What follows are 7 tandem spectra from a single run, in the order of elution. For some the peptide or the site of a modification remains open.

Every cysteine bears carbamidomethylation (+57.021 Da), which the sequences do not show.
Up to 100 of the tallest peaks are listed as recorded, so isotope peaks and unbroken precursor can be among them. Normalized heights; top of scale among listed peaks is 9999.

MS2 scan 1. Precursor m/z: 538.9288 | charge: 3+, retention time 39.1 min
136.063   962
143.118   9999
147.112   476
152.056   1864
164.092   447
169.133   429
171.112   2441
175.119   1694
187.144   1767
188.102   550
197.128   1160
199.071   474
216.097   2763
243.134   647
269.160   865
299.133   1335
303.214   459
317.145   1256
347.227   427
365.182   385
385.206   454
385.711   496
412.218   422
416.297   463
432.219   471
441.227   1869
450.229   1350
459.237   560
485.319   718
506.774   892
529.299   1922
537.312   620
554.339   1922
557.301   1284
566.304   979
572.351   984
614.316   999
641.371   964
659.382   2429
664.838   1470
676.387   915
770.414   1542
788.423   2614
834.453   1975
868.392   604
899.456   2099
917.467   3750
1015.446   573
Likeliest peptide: GITNTLEESSS[+79.9663]LKR (highly likely, 85%); else GITNTLEESS[+79.9663]SLKR (less likely, 10%)
These differ only in where the modification sits.
Calculated monoisotopic mass: 1613.7662 Da | Matched intensity: 53%
Peak labels (best match): a2 at 143.118; y8-H3PO4 at 917.467; int. TN at 216.097; y7-H3PO4 at 788.423; b2 at 171.112; y6-H3PO4 at 659.382; y1 at 175.119; int. TNT-H2O at 299.133; int. TNT at 317.145; y5-H3PO4 at 572.351; y10-H3PO4++ at 566.304; y4-H3PO4 at 485.319; int. LE at 243.134; y7-H2O at 868.392; y8 at 1015.446; y8-H3PO4++ at 459.237; int. TN-CO at 188.102; y3 at 416.297; y2 at 303.214

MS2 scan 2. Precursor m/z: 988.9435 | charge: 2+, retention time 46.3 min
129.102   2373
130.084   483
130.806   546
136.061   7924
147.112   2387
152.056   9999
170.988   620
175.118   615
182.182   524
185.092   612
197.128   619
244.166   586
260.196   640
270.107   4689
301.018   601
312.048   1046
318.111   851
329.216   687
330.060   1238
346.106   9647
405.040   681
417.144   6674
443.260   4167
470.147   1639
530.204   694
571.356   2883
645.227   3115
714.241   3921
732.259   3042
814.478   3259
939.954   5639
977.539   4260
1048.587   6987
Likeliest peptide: [+42.0106]-GDMANNSVAYSGVKNS[+79.9663]LK (almost certain, 99%)
Calculated monoisotopic mass: 1975.8711 Da | Matched intensity: 54%
Peak labels: b3 at 346.106; b4 at 417.144; prec-H3PO4++ at 939.954; y9-H3PO4 at 977.539; y4-H3PO4 at 443.260; y8-H3PO4 at 814.478; b6 at 645.227; b7 at 732.259; y5-H3PO4 at 571.356; y1 at 147.112; y1-H2O at 129.102; a3 at 318.111; y3-H3PO4 at 329.216; y2 at 260.196; y1-NH3 at 130.084

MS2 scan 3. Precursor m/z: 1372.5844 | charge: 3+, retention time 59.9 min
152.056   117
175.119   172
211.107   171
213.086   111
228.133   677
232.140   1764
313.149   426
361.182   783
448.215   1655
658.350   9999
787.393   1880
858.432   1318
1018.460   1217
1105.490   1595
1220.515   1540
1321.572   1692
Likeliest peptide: NLS[+79.9663]PSQEEAGLEDGVSGEISDTELEQTDSCAEPLSEGR (about even, 50%); else NLSPS[+79.9663]QEEAGLEDGVSGEISDTELEQTDSCAEPLSEGR (less likely, 10%); else NLSPSQEEAGLEDGVSGEIS[+79.9663]DTELEQTDSCAEPLSEGR (less likely, 10%); else NLSPSQEEAGLEDGVS[+79.9663]GEISDTELEQTDSCAEPLSEGR (less likely, 10%)
These differ only in where the modification sits.
Peak labels (best match): y6 at 658.350; y7 at 787.393; y2 at 232.140; y12 at 1321.572; y4 at 448.215; y10 at 1105.490; y11 at 1220.515; y8 at 858.432; y9 at 1018.460; y3 at 361.182; b2 at 228.133; int. PSQ at 313.149; y1 at 175.119; b2-NH3 at 211.107

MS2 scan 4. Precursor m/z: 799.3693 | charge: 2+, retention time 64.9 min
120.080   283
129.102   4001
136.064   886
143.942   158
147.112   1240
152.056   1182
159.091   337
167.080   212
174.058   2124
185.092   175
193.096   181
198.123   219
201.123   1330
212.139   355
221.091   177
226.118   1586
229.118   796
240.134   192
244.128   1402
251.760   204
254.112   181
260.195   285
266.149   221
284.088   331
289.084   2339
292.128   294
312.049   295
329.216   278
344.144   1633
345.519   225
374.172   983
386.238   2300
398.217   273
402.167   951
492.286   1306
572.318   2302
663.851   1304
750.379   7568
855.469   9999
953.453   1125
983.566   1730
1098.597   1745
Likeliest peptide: [+42.0106]-MDLDKPSVWGS[+79.9663]LK (almost certain, 98%)
Calculated monoisotopic mass: 1596.7259 Da | Matched intensity: 87%
Peak labels: y8-H3PO4 at 855.469; prec-H3PO4++ at 750.379; y1-H2O at 129.102; b2 at 289.084; y5-H3PO4 at 572.318; y4-H3PO4 at 386.238; b1 at 174.058; y10-H3PO4 at 1098.597; y9-H3PO4 at 983.566; int. DLD at 344.144; int. DK at 244.128; int. DL-CO at 201.123; y9-H3PO4++ at 492.286; y12-H3PO4++ at 663.851; y1 at 147.112; y8 at 953.453; a3 at 374.172; b3 at 402.167; int. DL at 229.118; Imm-W at 159.091; y2 at 260.195; y3-H3PO4 at 329.216; int. PS-H2O at 167.080; int. PS at 185.092

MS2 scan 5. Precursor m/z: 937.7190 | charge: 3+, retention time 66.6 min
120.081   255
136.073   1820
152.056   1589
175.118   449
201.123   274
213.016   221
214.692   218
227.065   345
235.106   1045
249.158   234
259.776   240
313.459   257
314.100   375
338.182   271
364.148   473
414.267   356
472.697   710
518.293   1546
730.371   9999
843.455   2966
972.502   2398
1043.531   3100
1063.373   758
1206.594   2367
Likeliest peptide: SHLS[+79.9663]ES[+79.9663]CSIESDIYAEIPDETLR (less likely, 25%); else SHLS[+79.9663]ESCS[+79.9663]IESDIYAEIPDETLR (less likely, 20%); else SHLSES[+79.9663]CS[+79.9663]IESDIYAEIPDETLR (less likely, 15%); else SHLS[+79.9663]ESCSIES[+79.9663]DIYAEIPDETLR (less likely, 10%)
These differ only in where the modification sits.
Peak labels (best match): y6 at 730.371; y9 at 1043.531; y7 at 843.455; y8 at 972.502; y10 at 1206.594; Imm-Y at 136.073; y4 at 518.293; int. YA at 235.106; int. YAE at 364.148; y1 at 175.118; int. SI at 201.123; b3 at 338.182

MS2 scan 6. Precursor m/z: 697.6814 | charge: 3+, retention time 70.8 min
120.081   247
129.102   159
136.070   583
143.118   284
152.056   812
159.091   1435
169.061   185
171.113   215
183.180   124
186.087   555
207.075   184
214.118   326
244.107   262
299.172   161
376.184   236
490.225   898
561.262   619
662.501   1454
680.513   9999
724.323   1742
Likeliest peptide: GLWGGEGWILGQIYANNDK (highly likely, 90%)
Calculated monoisotopic mass: 2090.0221 Da | Matched intensity: 28%
Peak labels: y6 at 724.323; Imm-W at 159.091; y4 at 490.225; y5 at 561.262; a2 at 143.118; y3 at 376.184; b2 at 171.113; int. LGQ at 299.172; y1-H2O at 129.102

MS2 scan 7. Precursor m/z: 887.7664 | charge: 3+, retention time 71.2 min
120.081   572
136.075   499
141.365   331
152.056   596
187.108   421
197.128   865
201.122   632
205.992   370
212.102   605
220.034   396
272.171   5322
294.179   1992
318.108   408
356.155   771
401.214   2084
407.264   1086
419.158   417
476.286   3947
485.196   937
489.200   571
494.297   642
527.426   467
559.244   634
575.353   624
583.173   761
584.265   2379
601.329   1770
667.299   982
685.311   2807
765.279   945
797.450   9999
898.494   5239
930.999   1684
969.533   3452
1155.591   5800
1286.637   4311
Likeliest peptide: T[+79.9663]NSAEVTPPVLSVMGEATPVSIEPR (about even, 50%); else TNS[+79.9663]AEVTPPVLSVMGEATPVSIEPR (about even, 45%)
These differ only in where the modification sits.
Peak labels (best match): y7 at 797.450; y11 at 1155.591; y2 at 272.171; y8 at 898.494; y12 at 1286.637; y9 at 969.533; b7-H3PO4 at 685.311; b6-H3PO4 at 584.265; y3 at 401.214; int. PPV at 294.179; y5 at 601.329; y18-H2O++ at 930.999; int. PPVL at 407.264; b7-H2O at 765.279; b5-H3PO4 at 485.196; int. PV at 197.128; b4-H3PO4 at 356.155; b5 at 583.173; int. PPVLS at 494.297; int. VT at 201.122; int. SV at 187.108; int. MGE at 318.108

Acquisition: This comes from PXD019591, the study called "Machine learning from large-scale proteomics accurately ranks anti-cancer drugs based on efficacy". The sample was obtained from Homo sapiens. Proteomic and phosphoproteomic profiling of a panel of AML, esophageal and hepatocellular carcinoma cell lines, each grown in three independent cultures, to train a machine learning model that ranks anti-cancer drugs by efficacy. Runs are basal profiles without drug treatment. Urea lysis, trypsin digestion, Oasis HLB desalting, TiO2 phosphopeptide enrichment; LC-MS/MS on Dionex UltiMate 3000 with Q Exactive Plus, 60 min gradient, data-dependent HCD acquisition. The proteins underwent trypsin digestion. The instrument was Q Exactive Plus.